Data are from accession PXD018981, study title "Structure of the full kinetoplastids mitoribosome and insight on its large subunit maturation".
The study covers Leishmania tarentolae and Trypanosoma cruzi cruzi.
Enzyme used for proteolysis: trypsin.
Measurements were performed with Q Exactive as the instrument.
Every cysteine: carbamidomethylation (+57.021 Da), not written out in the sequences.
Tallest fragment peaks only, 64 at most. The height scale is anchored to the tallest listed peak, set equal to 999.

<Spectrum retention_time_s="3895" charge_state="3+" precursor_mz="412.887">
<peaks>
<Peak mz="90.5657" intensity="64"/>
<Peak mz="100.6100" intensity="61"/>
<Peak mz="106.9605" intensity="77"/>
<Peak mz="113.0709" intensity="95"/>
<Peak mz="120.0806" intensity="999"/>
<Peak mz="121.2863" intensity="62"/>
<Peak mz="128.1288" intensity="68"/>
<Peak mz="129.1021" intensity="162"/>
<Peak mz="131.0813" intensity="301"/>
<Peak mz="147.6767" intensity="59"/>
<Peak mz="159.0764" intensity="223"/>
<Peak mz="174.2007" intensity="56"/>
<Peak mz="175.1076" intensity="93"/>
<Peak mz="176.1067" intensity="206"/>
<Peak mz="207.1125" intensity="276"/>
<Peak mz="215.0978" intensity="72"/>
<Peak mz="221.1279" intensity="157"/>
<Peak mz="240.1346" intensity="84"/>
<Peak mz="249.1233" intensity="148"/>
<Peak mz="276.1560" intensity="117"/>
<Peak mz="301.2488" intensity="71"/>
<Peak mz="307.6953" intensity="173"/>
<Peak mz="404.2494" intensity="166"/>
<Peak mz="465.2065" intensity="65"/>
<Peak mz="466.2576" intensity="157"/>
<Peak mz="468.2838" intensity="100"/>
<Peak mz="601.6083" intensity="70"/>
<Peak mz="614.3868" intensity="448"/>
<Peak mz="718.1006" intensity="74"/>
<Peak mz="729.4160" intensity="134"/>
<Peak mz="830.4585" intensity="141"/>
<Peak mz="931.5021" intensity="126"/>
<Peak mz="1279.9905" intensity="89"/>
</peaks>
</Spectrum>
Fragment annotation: immonium F = 120.0806, y1-18 = 129.1021, a2 = 131.0813, b2 = 159.0764, int. FT-28 = 221.1279, int. FT = 249.1233, y2 = 276.1560, y5(2+) = 307.6953, y3 = 404.2494, y8(2+) = 466.2576, int. PLKE = 468.2838, y5 = 614.3868, y6 = 729.4160, y7 = 830.4585, y8 = 931.5021
Ranking:
1. ASFTTDPLKEK (prob. 99%)
Chemical formula: C55H89N13O19; Intensity explained: 68%; Bonds covered: 7 of 10; Precursor neutral mass: 1235.639 Da